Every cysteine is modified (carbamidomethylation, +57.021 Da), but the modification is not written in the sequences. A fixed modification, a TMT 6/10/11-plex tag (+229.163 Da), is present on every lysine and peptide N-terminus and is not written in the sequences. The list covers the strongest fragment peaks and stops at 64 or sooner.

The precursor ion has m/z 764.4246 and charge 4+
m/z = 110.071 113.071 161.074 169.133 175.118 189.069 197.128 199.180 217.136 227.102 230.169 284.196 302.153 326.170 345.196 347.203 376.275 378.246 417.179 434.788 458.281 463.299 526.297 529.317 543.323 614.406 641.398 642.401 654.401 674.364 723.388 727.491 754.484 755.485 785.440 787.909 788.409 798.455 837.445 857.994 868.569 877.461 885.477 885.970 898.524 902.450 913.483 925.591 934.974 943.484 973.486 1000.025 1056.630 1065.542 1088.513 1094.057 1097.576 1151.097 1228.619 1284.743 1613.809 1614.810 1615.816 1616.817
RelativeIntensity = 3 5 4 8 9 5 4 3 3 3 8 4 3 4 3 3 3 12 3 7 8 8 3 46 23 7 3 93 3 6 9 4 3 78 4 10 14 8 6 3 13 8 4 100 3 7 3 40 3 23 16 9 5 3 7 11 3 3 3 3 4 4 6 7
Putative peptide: DLAILLGMLDPVEKDANNMPVTAR
How sure: 99%
PTMs: only the fixed ones
Monoisotopic mass: 3053.6659 Da
Bonds covered: 21 of 23
Protein match: Peroxiredoxin-6 (Prdx6, Q6A0D0)
Protein positions: 112-135
Observed mass: 3053.669 Da
Matched peaks:
161.074 → int GM-CO
169.133 → int PV-CO
175.118 → y1
189.069 → int GM
197.128 → int PV
230.169 → whole tag
284.196 → int LLG
302.153 → int LGM
326.170 → int LDP
345.196 → b1
347.203 → y3
417.179 → int GMLD
458.281 → b2
526.297 → y5-NH3
529.317 → b3
543.323 → y5
614.406 → a4
642.401 → b4
674.364 → y6
723.388 → y11 2+
727.491 → a5
755.485 → b5
787.909 → y12 2+
788.409 → y7
798.455 → int PVEKD
837.445 → y13 2+
868.569 → b6
877.461 → y14-NH3 2+
885.970 → y14 2+
902.450 → y8
925.591 → b7
934.974 → y15-NH3 2+
943.484 → y15 2+
973.486 → y9
1000.025 → y16 2+
1056.630 → b8
1065.542 → y17 2+
1088.513 → y10
1094.057 → y18 2+
1284.743 → b10

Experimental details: The sample under study is from Mus musculus. Sample conditions: strain: C57BL/6N; sex: male and female mixed in TMT set. The proteins underwent trypsin digestion. Tandem mass spectra were obtained on Orbitrap Exploris 240 by means of HCD fragmentation.